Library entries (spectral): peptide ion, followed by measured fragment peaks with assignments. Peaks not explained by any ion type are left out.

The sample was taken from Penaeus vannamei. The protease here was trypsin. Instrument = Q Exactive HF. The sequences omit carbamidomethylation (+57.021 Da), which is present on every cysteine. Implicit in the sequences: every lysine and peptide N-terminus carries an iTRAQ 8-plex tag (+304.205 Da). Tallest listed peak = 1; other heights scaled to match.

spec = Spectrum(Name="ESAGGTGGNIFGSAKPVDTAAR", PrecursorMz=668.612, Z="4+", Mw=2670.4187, mass=[175.12, 229.09, 365.20, 418.24, 434.25, 521.28, 533.26, 574.31, 592.32, 616.87, 649.34, 660.38, 688.89, 706.37, 729.39, 762.43, 807.41, 921.46, 1035.50], int=[0.464, 0.125, 0.134, 0.486, 0.388, 0.208, 0.108, 0.102, 0.233, 0.153, 0.184, 0.232, 0.736, 0.233, 1.000, 0.932, 0.172, 0.192, 0.630], ann=["y1", "int(GGN)", "y7(2+)", "y4", "b1", "b2", "y5", "b3-H2O", "b3", "y9(2+)", "b4", "y10(2+)", "y11(2+)", "b5", "y7", "y12(2+)", "b6", "b8", "b9"])
P(correct): 0.99

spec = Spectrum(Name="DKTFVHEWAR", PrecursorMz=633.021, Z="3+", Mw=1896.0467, mass=[110.07, 159.09, 175.12, 415.21, 420.24, 432.23, 550.82, 600.36, 698.34, 944.46, 1045.53], int=[1.000, 0.232, 0.943, 0.118, 0.421, 0.230, 0.148, 0.127, 0.206, 0.124, 0.142], ann=["Imm-H", "Imm-W", "y1", "y3-NH3", "b1", "y3", "b4(2+)", "b5(2+)", "y5", "y7", "y8"])
P(correct): 0.99